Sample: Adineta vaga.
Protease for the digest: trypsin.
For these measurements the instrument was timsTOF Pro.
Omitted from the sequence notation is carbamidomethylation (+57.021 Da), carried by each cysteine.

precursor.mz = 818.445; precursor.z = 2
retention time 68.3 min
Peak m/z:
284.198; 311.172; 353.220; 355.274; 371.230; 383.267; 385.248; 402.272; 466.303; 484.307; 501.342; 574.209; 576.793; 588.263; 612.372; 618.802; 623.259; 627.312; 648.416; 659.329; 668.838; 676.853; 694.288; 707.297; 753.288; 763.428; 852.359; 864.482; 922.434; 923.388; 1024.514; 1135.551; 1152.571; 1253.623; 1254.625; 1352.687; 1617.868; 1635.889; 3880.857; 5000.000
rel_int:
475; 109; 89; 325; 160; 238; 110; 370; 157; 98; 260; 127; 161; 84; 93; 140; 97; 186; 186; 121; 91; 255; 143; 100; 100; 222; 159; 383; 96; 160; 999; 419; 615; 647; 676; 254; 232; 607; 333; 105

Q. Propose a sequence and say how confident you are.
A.
  LGIVTQCTDFVAIAK: 0.99

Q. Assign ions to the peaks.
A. 1024.514 [y9], 1254.625 [y11 iso1], 1253.623 [y11], 1152.571 [y10], 1635.889 [precursor], 284.198 [b3], 1135.551 [b10], 864.482 [y8], 402.272 [y4], 355.274 [a4], 501.342 [y5], 676.853 [y12^2+], 1352.687 [y12], 383.267 [b4], 763.428 [y7], 627.312 [y11^2+], 648.416 [y6], 576.793 [y10^2+], 371.230 [internal GIVT], 466.303 [b5-H2O], 618.802 [y11-NH3^2+], 385.248 [y4-NH3], 484.307 [b5], 612.372 [b6]

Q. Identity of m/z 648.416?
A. The ion y6 gives the peak at m/z 648.416; it corresponds to the last 6 residues (FVAIAK), charge 1+.